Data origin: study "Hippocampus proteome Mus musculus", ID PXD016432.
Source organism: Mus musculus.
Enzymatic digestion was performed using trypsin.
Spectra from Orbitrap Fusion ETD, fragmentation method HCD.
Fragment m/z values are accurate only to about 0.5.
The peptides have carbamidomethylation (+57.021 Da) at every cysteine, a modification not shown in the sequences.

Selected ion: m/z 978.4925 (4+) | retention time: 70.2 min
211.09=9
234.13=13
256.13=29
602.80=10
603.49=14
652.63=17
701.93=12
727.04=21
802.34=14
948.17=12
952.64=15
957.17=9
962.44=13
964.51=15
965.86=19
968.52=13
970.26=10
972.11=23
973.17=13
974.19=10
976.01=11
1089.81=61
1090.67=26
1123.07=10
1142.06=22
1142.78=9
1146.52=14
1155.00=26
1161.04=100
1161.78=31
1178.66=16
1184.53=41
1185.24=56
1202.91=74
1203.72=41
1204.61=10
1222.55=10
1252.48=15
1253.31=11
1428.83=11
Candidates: none found